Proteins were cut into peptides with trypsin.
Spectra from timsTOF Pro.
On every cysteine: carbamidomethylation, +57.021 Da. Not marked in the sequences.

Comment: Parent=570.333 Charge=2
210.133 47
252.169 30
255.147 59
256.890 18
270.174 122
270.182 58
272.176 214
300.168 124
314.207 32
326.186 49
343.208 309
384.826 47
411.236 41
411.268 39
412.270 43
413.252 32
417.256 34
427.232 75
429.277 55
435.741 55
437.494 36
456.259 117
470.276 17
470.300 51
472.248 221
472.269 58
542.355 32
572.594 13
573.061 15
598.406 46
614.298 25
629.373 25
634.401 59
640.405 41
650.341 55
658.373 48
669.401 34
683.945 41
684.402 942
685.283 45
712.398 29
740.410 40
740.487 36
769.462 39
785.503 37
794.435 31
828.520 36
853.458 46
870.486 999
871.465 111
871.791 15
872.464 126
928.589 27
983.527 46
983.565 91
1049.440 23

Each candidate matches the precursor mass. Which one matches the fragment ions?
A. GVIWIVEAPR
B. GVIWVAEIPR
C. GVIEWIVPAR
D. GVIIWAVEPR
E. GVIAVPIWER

Answer: A

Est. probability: 99%
Fragment matches: 252.169 = b3-18, 255.147 = y2-17, 270.182 = b3, 272.176 = y2, 300.168 = internal-IW, 326.186 = y3-17, 343.208 = y3, 413.252 = internal-IWI, 427.232 = y7-17^2, 435.741 = y7^2, 456.259 = b4, 472.248 = y4, 684.402 = y6, 853.458 = y7-17, 870.486 = y7, 983.565 = y8